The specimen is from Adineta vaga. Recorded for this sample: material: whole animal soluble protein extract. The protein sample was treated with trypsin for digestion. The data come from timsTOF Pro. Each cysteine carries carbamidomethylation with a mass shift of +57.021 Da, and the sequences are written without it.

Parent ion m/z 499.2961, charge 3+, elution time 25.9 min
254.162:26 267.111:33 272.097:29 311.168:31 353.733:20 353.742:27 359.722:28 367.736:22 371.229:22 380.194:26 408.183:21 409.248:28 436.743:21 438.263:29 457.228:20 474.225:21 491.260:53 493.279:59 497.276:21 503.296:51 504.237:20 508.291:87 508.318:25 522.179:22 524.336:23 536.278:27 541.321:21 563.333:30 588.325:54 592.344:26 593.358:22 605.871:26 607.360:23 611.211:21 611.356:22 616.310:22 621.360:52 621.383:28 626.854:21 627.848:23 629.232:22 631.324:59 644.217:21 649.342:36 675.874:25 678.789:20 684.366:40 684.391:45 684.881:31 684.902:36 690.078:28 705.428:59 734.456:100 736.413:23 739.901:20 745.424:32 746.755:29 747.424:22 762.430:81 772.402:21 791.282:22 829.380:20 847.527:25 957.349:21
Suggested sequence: KLEHLIIEHVHK
Est. probability: 99%
Elemental formula: C69H114N20O17; Theoretical neutral mass: 1494.8671 Da; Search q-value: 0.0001; Order not fixed by the main ion series: E8-K12
Explained peaks: 734.46 [b6], 508.29 [b4], 762.43 [y6], 493.28 [int LEHL], 631.32 [y5-H2O], 491.26 [b4-NH3], 684.39 [y11^2], 649.34 [y5], 563.33 [y9^2], 438.26 [y7^2], 621.38 [b5], 380.19 [int LEH], 847.53 [b7], 675.87 [y11-NH3^2], 627.85 [y10^2], 367.74 [b6^2], 371.23 [b3]